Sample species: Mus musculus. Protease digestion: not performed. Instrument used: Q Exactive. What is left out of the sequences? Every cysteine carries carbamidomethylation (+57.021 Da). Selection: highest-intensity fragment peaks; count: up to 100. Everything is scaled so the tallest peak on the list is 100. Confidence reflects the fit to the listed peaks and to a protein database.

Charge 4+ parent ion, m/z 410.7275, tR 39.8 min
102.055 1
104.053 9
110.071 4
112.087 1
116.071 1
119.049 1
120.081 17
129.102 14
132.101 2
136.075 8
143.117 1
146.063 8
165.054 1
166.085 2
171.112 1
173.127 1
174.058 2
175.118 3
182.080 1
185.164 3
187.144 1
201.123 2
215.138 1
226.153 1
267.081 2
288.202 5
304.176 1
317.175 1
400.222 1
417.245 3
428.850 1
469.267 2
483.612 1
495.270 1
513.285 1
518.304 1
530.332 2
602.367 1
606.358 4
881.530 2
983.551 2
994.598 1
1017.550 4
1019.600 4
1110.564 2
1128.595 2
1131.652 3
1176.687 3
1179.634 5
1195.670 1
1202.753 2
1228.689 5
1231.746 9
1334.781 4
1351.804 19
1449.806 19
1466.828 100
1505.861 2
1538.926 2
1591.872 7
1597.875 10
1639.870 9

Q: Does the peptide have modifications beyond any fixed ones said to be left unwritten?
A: Reportable modification: yes; acetylation on the N-terminus.

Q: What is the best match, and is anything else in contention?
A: (+42.01)-MDMKRRIHLELR
Posterior probability: 99%
Other possibilities: none found

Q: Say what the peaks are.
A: immonium E at 102.055, immonium M at 104.053, immonium H at 110.071, immonium R-NH3 at 112.087, a1+ at 146.063, b1+ at 174.058, y1+ at 175.118, y2+ at 288.202, y3-NH3+ at 400.222, y3+ at 417.245, y4+ at 530.332, b8+ at 1110.564, y9-H2O+ at 1202.753, y10-NH3+ at 1334.781, y10+ at 1351.804, y11-NH3+ at 1449.806, y11+ at 1466.828

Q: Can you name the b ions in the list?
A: b1 and b8.

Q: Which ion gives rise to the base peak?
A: The ion y11+ gives the peak at m/z 1466.828; it corresponds to the last 11 residues (DMKRRIHLELR), charge 1+.